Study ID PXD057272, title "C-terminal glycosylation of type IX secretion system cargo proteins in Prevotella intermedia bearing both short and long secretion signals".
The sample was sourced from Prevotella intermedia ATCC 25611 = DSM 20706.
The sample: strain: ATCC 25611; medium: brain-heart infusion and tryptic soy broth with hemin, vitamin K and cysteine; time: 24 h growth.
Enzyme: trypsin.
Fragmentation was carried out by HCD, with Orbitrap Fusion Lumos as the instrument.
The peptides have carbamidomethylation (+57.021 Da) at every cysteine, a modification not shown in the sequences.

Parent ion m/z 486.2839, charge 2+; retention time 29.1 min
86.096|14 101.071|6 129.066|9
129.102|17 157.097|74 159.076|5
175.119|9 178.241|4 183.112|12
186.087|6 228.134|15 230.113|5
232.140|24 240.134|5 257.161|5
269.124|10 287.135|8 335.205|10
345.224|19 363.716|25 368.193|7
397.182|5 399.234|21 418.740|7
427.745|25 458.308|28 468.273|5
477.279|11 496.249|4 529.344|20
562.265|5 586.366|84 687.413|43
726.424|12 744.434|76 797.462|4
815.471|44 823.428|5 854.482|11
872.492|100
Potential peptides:
1. VGAGTGALIGR	0.99
Formula: C41H74N14O13
Theoretical neutral mass: 970.5560 Da
Error: -2.8 ppm
Bonds covered: 10 of 10
Measured neutral mass: 970.553 Da
Cleavage: one end was not made by the enzyme
Residues whose order the peaks leave open: none
Peak annotations: 86.096 [L/I immonium] | 101.071 [internal GA-CO] | 129.066 [internal GA] | 129.102 [a2] | 157.097 [b2] | 159.076 [internal GT] | 175.119 [y1] | 186.087 [internal GAG] | 228.134 [b3] | 230.113 [internal AGT] | 232.140 [y2] | 287.135 [internal GAGT] | 335.205 [y7-H2O(2+)] | 345.224 [y3] | 363.716 [y8-H2O(2+)] | 368.193 [b5-H2O] | 399.234 [y9-H2O(2+)] | 427.745 [y10-H2O(2+)] | 458.308 [y4] | 477.279 [parent-H2O(2+)] | 496.249 [b7-H2O] | 529.344 [y5] | 586.366 [y6] | 687.413 [y7] | 726.424 [y8-H2O] | 744.434 [y8] | 815.471 [y9] | 854.482 [y10-H2O] | 872.492 [y10]